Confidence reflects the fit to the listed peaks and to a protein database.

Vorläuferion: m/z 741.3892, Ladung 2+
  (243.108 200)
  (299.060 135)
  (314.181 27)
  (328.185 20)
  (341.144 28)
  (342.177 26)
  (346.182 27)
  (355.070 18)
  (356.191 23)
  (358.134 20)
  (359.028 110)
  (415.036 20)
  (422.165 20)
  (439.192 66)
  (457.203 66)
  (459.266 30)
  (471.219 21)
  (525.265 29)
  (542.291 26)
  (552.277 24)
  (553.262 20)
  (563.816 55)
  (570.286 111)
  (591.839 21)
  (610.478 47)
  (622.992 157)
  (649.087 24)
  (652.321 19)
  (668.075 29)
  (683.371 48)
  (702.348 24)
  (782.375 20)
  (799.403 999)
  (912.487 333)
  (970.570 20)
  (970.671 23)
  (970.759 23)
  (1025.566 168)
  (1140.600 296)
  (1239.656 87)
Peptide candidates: {"GGQVDIIPNEIGNR": 0.99}
Modifications: none; Explained intensity: 76%; Bonds covered: 8 of 13; Precursor neutral mass: 1480.764 Da; Order not fixed by the main ion series: G1-Q3, N9-E10, G12-R14
Interpreted peaks: b3+ (243.11), a4+ (314.18), internal VDI (328.19), internal PNE (341.14), b4+ (342.18), y3+ (346.18), b5-H2O+ (439.19), b5+ (457.20), y4+ (459.27), a6+ (542.29), b6-H2O+ (552.28), b6-NH3+ (553.26), b6+ (570.29), b7+ (683.37), y6+ (702.35), y7-NH3+ (782.38), y7+ (799.40), y8+ (912.49), y9+ (1025.57), y10+ (1140.60), y11+ (1239.66)

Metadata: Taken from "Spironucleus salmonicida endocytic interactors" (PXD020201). This sample is of Spironucleus salmonicida origin. Conditions of this sample: extract: native anti-HA co-immunoprecipitation eluate. Cleavage enzyme: trypsin. Mass spectrometer used: Orbitrap Fusion Lumos.